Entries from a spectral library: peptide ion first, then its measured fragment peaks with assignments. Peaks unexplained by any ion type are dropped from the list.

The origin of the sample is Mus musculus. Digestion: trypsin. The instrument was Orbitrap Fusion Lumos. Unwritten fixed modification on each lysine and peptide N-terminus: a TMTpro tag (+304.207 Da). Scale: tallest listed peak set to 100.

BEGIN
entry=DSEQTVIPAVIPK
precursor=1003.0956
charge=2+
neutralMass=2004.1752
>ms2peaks
productMz: 169.097 | intensity: 6 | ion: internal PA
productMz: 268.165 | intensity: 12 | ion: internal PAV
productMz: 282.180 | intensity: 2 | ion: internal IPA
productMz: 305.214 | intensity: 10 | ion: tag ion
productMz: 381.249 | intensity: 5 | ion: internal VIPA
productMz: 420.240 | intensity: 14 | ion: b1
productMz: 451.319 | intensity: 12 | ion: y1
productMz: 507.272 | intensity: 4 | ion: b2
productMz: 548.372 | intensity: 100 | ion: y2
productMz: 608.318 | intensity: 3 | ion: a3
productMz: 636.315 | intensity: 11 | ion: b3
productMz: 661.455 | intensity: 11 | ion: y3
productMz: 736.379 | intensity: 3 | ion: a4
productMz: 764.373 | intensity: 14 | ion: b4
productMz: 837.427 | intensity: 2 | ion: a5
productMz: 847.411 | intensity: 12 | ion: b5-H2O
productMz: 865.421 | intensity: 22 | ion: b5
productMz: 928.613 | intensity: 11 | ion: y6
productMz: 936.495 | intensity: 7 | ion: a6
productMz: 946.479 | intensity: 19 | ion: b6-H2O
productMz: 964.488 | intensity: 38 | ion: b6
productMz: 1049.574 | intensity: 2 | ion: a7
productMz: 1059.564 | intensity: 3 | ion: b7-H2O
productMz: 1077.573 | intensity: 33 | ion: b7
productMz: 1245.670 | intensity: 2 | ion: b9
productMz: 1344.727 | intensity: 3 | ion: b10
productMz: 1457.808 | intensity: 2 | ion: b11
END
Conf.: 99%

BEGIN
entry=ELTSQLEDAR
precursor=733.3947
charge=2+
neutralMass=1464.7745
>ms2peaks
productMz: 112.087 | intensity: 2 | ion: immonium R-NH3
productMz: 158.092 | intensity: 8 | ion: y1-NH3
productMz: 175.119 | intensity: 27 | ion: y1
productMz: 229.129 | intensity: 7 | ion: y2-NH3
productMz: 246.156 | intensity: 100 | ion: y2
productMz: 305.214 | intensity: 25 | ion: tag ion
productMz: 361.184 | intensity: 13 | ion: y3
productMz: 434.257 | intensity: 18 | ion: b1
productMz: 547.342 | intensity: 10 | ion: b2
productMz: 648.389 | intensity: 10 | ion: b3
productMz: 735.421 | intensity: 6 | ion: b4
productMz: 863.482 | intensity: 16 | ion: b5
productMz: 919.453 | intensity: 13 | ion: y8
productMz: 1032.533 | intensity: 16 | ion: y9
productMz: 1105.605 | intensity: 6 | ion: b7
productMz: 1220.633 | intensity: 12 | ion: b8
END
Conf.: 99%